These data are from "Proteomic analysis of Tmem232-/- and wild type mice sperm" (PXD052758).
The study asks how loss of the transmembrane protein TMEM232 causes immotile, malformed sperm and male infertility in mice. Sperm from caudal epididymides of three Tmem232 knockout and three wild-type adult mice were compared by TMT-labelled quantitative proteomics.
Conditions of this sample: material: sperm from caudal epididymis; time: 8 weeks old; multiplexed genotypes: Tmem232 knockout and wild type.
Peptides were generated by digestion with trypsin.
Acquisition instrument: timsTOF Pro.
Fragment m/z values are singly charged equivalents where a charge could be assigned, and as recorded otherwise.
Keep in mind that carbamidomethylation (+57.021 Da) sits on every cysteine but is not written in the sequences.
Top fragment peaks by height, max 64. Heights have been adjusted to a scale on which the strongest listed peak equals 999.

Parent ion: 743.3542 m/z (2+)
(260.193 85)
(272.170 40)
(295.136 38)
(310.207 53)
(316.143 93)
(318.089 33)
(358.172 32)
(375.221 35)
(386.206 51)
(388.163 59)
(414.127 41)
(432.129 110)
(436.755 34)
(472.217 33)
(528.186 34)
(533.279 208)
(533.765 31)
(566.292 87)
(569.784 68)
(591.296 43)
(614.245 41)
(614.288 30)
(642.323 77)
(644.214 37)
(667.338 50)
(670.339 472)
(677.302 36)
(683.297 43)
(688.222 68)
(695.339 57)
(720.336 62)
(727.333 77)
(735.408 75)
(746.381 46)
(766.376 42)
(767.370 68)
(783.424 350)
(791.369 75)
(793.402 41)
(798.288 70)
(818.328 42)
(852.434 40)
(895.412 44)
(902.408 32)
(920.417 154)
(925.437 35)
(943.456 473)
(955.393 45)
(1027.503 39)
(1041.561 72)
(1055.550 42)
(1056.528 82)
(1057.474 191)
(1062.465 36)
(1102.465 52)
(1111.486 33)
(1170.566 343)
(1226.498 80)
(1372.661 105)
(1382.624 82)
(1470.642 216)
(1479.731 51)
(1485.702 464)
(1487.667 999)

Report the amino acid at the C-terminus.
Lysine, symbol K.

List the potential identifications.
SDILHEAESEDLK (very strong)

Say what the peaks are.
mz,ion
260.193,y2
375.221,y3
566.292,b5
591.296,y5
642.323,y11^2
667.338,a6
695.339,b6
720.336,y6
766.376,b7
791.369,y7
895.412,b8
902.408,y8-18
920.417,y8
1057.474,y9
1111.486,b10
1170.566,y10
1226.498,b11
1485.702,parent

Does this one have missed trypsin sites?
No site was missed.

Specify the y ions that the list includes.
y2, y3, y5, y6, y7, y8, y9, y10 and y11.

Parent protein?
Enoyl-CoA hydratase domain-containing protein 3, mitochondrial (Echdc3, Q9D7J9), residues 80 to 92.